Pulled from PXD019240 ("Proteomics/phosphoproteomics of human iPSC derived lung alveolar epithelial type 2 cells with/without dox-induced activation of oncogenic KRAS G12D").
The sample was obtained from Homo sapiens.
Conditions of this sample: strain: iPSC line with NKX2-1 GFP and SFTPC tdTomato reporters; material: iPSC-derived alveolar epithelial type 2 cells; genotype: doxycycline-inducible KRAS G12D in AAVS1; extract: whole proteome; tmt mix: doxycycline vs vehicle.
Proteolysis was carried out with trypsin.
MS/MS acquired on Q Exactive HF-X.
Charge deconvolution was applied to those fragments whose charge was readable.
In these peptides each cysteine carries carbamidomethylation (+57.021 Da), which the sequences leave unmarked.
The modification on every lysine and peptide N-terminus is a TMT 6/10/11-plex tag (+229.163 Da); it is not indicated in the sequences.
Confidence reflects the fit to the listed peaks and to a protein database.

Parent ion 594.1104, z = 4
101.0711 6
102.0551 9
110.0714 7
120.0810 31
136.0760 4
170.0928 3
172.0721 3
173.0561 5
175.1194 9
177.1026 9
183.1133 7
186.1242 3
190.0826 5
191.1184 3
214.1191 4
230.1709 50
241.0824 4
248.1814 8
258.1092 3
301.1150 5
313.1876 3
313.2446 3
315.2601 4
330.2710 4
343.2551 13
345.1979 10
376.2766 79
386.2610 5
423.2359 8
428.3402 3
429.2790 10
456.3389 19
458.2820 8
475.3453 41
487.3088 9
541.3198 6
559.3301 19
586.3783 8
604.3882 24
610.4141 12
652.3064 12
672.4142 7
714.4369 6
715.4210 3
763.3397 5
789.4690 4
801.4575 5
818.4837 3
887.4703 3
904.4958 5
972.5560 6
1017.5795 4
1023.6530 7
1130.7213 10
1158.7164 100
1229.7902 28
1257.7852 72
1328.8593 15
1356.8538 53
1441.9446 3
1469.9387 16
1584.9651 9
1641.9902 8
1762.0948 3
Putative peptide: DLTIEKVVIN[Deamidated]GQEVK (confidence 0.99)
Molecular formula: C98[13C]12H188N21[15N]3O32 | Mass error: -0.4 ppm | Intensity explained: 74% | Backbone bonds with an ion: 14 of 14 | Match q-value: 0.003 | Protein: Leukotriene A-4 hydrolase (LTA4H, P09960) | Protein's organism: Homo sapiens | Neutral mass: 2372.412 Da | Order not shown by the fragments: none
Labelled peaks:
101.07  immonium Q
102.06  immonium E
173.06  int(N[Deamidated]G)
230.17  cleaved tag
258.11  int(QE)
301.12  int(N[Deamidated]GQ)
345.20  b1
376.28  y1
458.28  b2
475.35  y2
487.31  int(EK)
541.32  b3-H2O
559.33  b3
586.38  y3-H2O
604.39  y3
672.41  b4
714.44  y4-H2O
715.42  y4-NH3
789.47  y5
801.46  b5
887.47  y6-NH3
904.50  y6
1017.58  y7
1130.72  a6
1158.72  b6
1229.79  a7
1257.79  b7
1328.86  a8
1356.85  b8
1441.94  a9
1469.94  b9
1584.97  b10
1641.99  b11